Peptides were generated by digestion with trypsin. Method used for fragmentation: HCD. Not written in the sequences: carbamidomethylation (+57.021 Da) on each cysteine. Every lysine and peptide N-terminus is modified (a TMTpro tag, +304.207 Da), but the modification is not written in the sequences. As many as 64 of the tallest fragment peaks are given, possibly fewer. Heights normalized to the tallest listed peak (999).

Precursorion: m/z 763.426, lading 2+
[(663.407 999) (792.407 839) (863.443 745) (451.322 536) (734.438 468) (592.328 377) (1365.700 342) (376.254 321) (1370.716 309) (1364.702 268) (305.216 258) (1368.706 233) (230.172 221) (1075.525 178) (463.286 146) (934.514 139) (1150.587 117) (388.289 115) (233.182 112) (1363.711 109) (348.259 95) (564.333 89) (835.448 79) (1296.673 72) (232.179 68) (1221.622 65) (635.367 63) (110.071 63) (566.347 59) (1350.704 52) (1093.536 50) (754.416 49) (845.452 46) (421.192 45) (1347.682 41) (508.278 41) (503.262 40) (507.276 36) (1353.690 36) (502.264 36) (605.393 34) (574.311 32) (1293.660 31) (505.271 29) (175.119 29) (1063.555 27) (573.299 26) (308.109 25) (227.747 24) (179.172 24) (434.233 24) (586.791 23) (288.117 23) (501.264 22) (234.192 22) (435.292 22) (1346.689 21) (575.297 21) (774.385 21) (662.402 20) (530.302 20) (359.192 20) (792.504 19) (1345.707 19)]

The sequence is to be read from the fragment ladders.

Precursor m/z 763.426, charge 2+, neutral mass 1524.837 Da.

Starting from water plus a proton (19.018), the y series reads from the C-terminus:
y1 451.322: +432.304 = K(+304.21)
y2 566.347: +115.025 = D
y3 663.407: +97.060 = P
y4 734.438: +71.031 = A
y6 934.514: +200.076 = a gap, perhaps A + E
y7 1063.555: +129.041 = E
y8 1150.587: +87.032 = S
The gap from the last y ion to the whole peptide (MH+) is 375.26, which corresponds to A with the terminal +304.21

b series, N-terminal end first, starting from the mass of a proton (1.007):
b1 376.254: +375.247 = A with the terminal +304.21
b2 463.286: +87.032 = S
b3 592.328: +129.042 = E
b5 792.407: +200.079 = a gap, perhaps A + E
b6 863.443: +71.036 = A
b8 1075.525: +212.082 = a gap, perhaps D + P
From: last b ion; to: whole peptide (MH+ - H2O); difference: 432.31 = K(+304.21)

That gives ASE<200.079>APDK; these steps do not settle the rest.

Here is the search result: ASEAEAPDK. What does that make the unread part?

AE accounts for the 200.079 gap (calc. 200.080).
Whole peptide: calculated 1524.828 Da, measured 1524.837.

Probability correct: 90%
Peak annotations: 288.117 int(SEA); 305.216 tag ion; 348.259 a1; 376.254 b1; 435.292 a2; 451.322 y1; 463.286 b2; 564.333 a3; 566.347 y2; 574.311 b3-H2O; 592.328 b3; 663.407 y3; 734.438 y4; 754.416 p-H2O(2+); 774.385 b5-H2O; 792.407 b5; 835.448 a6; 845.452 y5-H2O; 863.443 b6; 934.514 y6; 1063.555 y7; 1075.525 b8; 1150.587 y8